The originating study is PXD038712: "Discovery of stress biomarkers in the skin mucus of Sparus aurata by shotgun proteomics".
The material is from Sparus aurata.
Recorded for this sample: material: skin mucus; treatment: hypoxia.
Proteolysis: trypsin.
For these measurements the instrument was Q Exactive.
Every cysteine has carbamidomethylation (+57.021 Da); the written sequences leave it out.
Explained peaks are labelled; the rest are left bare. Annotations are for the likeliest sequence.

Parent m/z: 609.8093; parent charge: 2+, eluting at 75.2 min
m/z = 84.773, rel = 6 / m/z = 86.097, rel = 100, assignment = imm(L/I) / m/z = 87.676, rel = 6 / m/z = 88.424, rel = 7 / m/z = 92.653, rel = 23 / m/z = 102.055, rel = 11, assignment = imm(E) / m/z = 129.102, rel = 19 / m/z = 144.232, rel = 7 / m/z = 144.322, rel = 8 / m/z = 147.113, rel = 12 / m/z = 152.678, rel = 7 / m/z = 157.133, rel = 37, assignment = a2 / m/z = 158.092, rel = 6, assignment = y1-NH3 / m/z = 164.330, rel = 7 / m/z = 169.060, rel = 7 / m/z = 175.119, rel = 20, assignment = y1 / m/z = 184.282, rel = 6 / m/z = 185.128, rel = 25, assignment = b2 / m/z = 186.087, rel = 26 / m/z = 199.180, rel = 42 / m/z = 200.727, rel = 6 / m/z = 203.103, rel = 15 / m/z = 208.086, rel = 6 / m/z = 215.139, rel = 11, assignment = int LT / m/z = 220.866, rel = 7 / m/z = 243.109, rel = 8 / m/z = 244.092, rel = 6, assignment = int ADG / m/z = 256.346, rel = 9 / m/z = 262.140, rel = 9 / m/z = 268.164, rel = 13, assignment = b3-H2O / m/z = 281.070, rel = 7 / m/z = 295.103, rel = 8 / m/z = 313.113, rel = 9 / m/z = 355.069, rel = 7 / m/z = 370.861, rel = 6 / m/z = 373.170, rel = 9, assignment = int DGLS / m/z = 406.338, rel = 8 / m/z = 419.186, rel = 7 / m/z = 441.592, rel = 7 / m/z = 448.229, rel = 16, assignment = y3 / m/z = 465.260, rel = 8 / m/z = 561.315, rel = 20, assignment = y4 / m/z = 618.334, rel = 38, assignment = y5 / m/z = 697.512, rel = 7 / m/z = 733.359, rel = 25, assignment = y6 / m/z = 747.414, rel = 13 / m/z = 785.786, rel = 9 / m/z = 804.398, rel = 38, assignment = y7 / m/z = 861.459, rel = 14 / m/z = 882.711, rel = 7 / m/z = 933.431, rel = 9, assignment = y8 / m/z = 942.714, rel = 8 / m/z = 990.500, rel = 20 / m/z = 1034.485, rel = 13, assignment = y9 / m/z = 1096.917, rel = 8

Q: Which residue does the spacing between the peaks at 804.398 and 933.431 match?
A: The difference is 129.033, which corresponds to glutamate (E), residue mass 129.043.

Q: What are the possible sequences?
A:
* ALTEADGLSWR - very strong, 99%

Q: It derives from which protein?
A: Translocase of outer mitochondrial membrane 34 (tomm34, A0A671URR4), residues 138 to 148; the same sequence is also encoded elsewhere (other genes: 1).

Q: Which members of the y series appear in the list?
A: y1, y3, y4, y5, y6, y7, y8 and y9.